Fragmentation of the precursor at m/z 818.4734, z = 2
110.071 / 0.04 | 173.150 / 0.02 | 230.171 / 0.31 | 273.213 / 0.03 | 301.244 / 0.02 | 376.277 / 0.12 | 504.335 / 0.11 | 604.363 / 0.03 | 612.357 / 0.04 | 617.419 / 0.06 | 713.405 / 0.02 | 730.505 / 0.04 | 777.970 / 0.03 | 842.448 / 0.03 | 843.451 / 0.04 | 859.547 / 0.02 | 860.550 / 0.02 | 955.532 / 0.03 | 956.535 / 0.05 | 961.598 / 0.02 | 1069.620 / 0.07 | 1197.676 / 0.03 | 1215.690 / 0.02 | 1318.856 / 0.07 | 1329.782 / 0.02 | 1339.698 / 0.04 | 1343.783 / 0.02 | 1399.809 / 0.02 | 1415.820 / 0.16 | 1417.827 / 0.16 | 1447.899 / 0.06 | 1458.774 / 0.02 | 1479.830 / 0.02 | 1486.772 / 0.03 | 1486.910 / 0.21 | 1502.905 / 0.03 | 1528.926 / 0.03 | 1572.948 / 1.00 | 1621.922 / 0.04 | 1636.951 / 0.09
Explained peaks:
376.277,y1
504.335,y2
617.419,y3
730.505,y4
859.547,y5
612.357,b3-CH4SO
713.405,b4-CH4SO
842.448,b5-CH4SO
955.532,b6-CH4SO
230.171,intact tag
Sequence: [Acetyl]-M[Oxidation]EK[TMT6plex]TELIQK[TMT6plex] 90%
Theoretical neutral mass: 1634.9319 Da
Source protein: 14-3-3 protein theta (YWHAQ, P27348)
Protein positions: 1-9

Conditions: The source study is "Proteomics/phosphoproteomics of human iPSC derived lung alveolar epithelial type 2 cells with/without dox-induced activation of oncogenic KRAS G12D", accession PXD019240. Sample organism: Homo sapiens. The sample: strain: iPSC line with NKX2-1 GFP and SFTPC tdTomato reporters; material: iPSC-derived alveolar epithelial type 2 cells; genotype: doxycycline-inducible KRAS G12D in AAVS1; extract: whole proteome; tmt mix: doxycycline vs vehicle. Digestion: trypsin. Spectra were acquired on Q Exactive HF-X. Multiply charged fragments may be listed at their singly charged m/z, since the data were charge-deconvoluted.